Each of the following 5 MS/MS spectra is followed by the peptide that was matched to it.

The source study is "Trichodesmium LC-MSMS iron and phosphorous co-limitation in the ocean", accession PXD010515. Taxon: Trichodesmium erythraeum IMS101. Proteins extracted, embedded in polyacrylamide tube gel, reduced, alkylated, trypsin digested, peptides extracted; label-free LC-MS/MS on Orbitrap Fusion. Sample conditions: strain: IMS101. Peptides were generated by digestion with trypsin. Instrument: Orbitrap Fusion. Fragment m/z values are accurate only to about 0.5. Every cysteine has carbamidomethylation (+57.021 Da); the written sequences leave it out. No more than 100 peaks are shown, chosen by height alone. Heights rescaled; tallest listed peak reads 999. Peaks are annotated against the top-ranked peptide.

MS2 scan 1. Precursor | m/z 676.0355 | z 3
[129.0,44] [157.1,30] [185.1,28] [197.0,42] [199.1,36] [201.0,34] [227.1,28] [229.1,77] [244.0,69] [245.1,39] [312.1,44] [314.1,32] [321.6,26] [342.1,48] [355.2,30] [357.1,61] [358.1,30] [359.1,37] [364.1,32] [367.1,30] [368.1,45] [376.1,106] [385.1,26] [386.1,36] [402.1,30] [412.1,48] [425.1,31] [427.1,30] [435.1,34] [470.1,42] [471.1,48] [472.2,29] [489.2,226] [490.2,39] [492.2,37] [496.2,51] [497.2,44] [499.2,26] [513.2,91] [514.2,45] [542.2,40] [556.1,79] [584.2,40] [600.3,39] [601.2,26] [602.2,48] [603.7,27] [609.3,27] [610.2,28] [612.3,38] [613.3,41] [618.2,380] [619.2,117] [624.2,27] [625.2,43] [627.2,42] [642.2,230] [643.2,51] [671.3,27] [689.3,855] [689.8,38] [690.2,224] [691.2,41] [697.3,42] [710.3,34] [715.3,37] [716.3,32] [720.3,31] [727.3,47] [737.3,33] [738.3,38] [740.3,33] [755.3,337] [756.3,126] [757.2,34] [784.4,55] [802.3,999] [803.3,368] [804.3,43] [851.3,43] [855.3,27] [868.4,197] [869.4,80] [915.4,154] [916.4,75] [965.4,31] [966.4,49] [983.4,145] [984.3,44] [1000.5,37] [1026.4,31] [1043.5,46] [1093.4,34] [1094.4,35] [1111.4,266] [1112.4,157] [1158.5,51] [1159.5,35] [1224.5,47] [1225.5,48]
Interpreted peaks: y3 376.1, y4 489.2, y5 618.2, y6 689.3, y7 802.3, y8 915.4, y9 1043.5, y10 1158.5, b3 314.1, b4 385.1, b5 513.2, b6 642.2, b7 755.3, b8 868.4, b9 983.4, b9^2 492.2, b10 1111.4, b10^2 556.1, b11 1224.5, y2-H2O 244.0, y3-NH3 359.1, y4-H2O 471.1, y7-H2O 784.4, b4-H2O 367.1, b4-NH3 368.1, b6-H2O 624.2, b6-NH3 625.2, b7-H2O 737.3, b8-NH3 851.3, b9-H2O 965.4, a2 229.1, y4 M+1 490.2, y5 M+1 619.2, b6 M+1 643.2, b7 M+1 756.3, y7 M+1 803.3, b8 M+1 869.4, y8 M+1 916.4, b9 M+1 984.3, b10 M+1 1112.4, y10 M+1 1159.5
Peptide call: KQGAQEILDQILAEINRS (confident, 99%)
Organism: Trichodesmium erythraeum
Stretches of unproven order: K1-G3, N16-S18

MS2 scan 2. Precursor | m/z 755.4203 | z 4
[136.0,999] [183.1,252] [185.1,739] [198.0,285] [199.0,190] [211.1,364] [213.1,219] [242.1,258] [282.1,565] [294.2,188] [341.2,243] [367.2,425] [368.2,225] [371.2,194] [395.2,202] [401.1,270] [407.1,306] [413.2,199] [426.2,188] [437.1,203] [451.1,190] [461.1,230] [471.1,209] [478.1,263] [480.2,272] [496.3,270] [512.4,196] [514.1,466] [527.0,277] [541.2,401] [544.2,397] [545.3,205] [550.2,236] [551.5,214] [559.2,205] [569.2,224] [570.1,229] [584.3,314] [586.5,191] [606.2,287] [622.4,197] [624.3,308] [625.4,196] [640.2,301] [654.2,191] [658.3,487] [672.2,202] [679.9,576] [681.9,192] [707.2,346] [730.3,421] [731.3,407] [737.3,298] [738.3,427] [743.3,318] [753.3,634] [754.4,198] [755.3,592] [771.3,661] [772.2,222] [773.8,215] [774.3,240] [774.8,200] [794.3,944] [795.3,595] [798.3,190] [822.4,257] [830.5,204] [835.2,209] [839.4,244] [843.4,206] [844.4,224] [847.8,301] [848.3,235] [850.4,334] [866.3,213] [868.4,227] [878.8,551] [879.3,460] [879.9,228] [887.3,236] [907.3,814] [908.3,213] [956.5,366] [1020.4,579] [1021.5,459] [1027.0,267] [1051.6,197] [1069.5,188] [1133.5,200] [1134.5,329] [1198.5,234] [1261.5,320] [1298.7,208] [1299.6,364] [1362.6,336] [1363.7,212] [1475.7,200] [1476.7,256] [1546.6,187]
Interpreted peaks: y3 407.1, y4 544.2, y5 707.2, y6 794.3, y7 907.3, y8 1020.4, y9 1133.5, y10 1261.5, y11 1362.6, y11^2 681.9, y12 1475.7, y12^2 738.3, y13^2 774.3, y14^2 830.5, y15^2 878.8, y15^3 586.5, b2 213.1, b4 371.2, b7 658.3, b8 771.3, b14^2 737.3, b7-H2O 640.2, b8-H2O 753.3, b9-H2O 866.3, a2 185.1, a3 or y2-H2O 242.1, imm. Y 136.0, b8-H2O M+1 754.4, b8 M+1 772.2, y6 M+1 795.3, y7 M+1 908.3, y8 M+1 1021.5, y11 M+1 1363.7
Peptide call: LVGTTGELLQSYPLALTQLLISYHM(ox)IK (confident, 99%)
Organism: Trichodesmium erythraeum
Stretches of unproven order: L1-V2, G3-T4, T5-E7, L9-Y12, M25-K27

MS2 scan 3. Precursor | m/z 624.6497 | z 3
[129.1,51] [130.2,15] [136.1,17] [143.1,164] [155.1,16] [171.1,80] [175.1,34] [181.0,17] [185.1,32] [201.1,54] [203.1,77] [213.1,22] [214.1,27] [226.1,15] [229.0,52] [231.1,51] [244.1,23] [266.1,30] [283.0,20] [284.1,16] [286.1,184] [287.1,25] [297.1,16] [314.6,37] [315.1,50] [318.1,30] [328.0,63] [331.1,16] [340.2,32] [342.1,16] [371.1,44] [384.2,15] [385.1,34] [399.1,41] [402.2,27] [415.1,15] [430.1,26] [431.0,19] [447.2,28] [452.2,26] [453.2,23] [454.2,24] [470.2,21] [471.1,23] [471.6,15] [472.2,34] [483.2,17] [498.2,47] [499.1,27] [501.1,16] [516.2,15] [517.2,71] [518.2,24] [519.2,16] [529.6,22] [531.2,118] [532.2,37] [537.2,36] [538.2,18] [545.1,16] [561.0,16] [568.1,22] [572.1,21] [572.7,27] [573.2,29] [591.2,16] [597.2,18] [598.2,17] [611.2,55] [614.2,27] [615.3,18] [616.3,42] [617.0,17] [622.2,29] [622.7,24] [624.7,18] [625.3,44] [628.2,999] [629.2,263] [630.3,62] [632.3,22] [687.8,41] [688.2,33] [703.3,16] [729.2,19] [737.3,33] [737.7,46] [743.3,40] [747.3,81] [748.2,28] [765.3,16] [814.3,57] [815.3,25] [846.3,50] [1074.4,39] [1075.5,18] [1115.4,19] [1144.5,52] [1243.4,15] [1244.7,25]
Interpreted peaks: y1 175.1, y4 531.2, y4^2 266.1, y5 628.2, y6 743.3, y7 814.3, y10 1144.5, y10^2 572.7, y11^2 622.2, y12^2 687.8, y13^2 737.3, b2 171.1, b3 286.1, b5 498.2, b12 1244.7, y2-NH3 318.1, a2 143.1, y4 M+1 532.2
Peptide call: GLDLVMVSDKADPPVCR (confident, 99%)
Organism: Trichodesmium erythraeum
Stretches of unproven order: G1-L2, S8-K10, P14-C16

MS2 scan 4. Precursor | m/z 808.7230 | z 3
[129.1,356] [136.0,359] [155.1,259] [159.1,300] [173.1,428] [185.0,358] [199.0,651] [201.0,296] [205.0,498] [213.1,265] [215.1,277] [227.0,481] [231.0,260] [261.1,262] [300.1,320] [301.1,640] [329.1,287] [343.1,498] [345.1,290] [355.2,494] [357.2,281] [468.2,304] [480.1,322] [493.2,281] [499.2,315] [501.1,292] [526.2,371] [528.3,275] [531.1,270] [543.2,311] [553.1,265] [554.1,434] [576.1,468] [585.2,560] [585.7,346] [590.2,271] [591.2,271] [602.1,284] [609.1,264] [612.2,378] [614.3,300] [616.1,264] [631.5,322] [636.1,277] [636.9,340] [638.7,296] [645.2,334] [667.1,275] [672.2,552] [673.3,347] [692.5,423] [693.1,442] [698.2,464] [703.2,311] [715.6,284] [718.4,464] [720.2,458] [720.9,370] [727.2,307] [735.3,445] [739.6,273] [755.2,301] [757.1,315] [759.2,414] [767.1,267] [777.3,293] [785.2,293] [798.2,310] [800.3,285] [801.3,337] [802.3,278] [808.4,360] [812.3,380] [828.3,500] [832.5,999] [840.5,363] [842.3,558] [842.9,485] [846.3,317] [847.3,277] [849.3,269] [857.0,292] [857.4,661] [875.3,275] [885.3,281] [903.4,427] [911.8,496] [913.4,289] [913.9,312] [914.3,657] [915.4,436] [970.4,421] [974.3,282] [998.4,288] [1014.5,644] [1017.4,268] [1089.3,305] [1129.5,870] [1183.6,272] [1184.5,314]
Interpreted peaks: b7 840.5, b9 998.4, b11^2 585.2, b14^2 735.3, b15^2 800.3, b16^2 857.4, b17^2 914.3, a2 199.0
Peptide call: ILM(ox)NRPVASNGVNSEDLM(ox)GFLD (fairly confident, 90%)
Organism: Trichodesmium erythraeum
Stretches of unproven order: I1-V7, A8-S9, N10-G11, V12-S14, M18-D22

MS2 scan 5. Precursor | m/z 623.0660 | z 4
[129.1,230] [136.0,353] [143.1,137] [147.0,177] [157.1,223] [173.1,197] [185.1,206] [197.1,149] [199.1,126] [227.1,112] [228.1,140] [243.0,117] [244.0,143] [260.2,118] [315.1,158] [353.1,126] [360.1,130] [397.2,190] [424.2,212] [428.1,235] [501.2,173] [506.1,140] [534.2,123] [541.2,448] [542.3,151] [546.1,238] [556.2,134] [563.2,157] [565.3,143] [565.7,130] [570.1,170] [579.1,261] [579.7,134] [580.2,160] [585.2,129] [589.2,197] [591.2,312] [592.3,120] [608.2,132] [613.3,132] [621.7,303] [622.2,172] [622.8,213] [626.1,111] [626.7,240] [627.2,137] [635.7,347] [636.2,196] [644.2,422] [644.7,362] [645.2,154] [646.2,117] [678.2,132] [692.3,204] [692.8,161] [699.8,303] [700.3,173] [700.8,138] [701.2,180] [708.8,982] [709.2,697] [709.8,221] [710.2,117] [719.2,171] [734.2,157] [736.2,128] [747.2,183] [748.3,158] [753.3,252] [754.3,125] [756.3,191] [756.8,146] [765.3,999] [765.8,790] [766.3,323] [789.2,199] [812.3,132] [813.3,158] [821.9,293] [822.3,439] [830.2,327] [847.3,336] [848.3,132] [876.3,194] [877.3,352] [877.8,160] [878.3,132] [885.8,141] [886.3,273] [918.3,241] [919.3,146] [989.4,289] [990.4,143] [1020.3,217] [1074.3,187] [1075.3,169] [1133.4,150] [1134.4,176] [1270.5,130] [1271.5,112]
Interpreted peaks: y1 147.0, y2 260.2, y3 397.2, y5 541.2, y7 753.3, y11^2 644.2, y12^2 708.8, y13^2 765.3, y14^2 822.3, y15^2 885.8, b2 185.1, b4 428.1, b5 591.2, b6 719.2, b7 847.3, b6-H2O 701.2, b7-NH3 830.2, a2 157.1, imm. Y 136.0, y5 M+1 542.3, b5 M+1 592.3, y7 M+1 754.3, b7 M+1 848.3
Peptide call: LAENYQQLIETNRYPDGSHLK (confident, 99%)
Organism: Trichodesmium erythraeum
Stretches of unproven order: L1-A2, E3-N4, T11-Y14, P15-D16, G17-S18